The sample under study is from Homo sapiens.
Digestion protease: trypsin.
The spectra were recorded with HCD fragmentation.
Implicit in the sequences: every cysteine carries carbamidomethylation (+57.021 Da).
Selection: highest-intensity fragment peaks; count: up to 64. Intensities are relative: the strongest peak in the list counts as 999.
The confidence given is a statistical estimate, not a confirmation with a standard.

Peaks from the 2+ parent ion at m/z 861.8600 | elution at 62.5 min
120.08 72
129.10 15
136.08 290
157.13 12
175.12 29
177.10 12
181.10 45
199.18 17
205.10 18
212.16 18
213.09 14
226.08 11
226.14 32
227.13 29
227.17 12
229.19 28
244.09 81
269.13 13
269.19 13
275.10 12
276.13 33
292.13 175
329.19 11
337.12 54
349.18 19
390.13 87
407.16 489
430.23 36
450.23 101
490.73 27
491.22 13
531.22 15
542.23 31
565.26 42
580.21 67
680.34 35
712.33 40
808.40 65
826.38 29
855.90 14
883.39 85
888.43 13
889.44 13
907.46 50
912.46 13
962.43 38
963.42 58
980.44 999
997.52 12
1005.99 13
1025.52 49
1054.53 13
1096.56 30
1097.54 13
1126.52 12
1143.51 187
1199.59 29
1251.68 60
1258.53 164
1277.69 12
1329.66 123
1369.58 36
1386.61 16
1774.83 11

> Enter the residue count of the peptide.
It contains 14 residues.

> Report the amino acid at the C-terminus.
Arginine, R.

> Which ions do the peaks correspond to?
imm F: 120.08
imm Y: 136.08
y1: 175.12
internal-QD: 244.09
internal-PGN: 269.13
internal-YQ: 292.13
b2: 337.12
y3: 349.18
internal-YQD: 407.16
y4: 450.23
y9++: 490.73
internal-PGNFD: 531.22
y5: 565.26
b4: 580.21
y6: 712.33
y7: 826.38
y8: 883.39
y9-H2O: 962.43
y9-NH3: 963.42
y9: 980.44
y10: 1143.51
y11: 1258.53
y12-NH3: 1369.58
y12: 1386.61

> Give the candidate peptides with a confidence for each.
[Acetyl]-MYQDYPGNFDTSSR
Match confidence: confident, 99%